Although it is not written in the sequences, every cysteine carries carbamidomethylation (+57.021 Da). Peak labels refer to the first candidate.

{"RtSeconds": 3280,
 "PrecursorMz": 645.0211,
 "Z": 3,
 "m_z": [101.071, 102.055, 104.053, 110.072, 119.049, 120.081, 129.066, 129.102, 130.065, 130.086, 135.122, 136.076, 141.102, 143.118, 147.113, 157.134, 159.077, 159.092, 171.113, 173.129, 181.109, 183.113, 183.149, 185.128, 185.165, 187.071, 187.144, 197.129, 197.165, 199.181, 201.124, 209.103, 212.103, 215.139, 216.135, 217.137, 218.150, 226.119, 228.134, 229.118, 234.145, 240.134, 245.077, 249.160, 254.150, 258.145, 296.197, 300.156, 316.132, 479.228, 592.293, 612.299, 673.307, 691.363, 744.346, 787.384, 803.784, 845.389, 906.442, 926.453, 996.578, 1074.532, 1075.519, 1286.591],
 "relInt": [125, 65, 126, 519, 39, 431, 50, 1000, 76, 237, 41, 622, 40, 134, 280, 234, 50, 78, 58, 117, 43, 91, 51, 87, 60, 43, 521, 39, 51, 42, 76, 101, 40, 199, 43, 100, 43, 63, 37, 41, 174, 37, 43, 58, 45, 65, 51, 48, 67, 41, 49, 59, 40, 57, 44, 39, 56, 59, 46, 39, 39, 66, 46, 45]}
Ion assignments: y1 147.113, y2 234.145, y8 906.442, y1-H2O 129.102, y1-NH3 130.086, y2-H2O 216.135, b3-H2O^2 141.102, imm(E) 102.055
Interpretation: KLGELTGTVKESLDEVSK [60%]; else none of these [40%]

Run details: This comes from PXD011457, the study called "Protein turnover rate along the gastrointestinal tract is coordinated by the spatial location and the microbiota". Sample from Mus musculus. Experimental condition: fraction: SAX fraction pH 3. The proteins were cleaved with trypsin. Frag. method: HCD.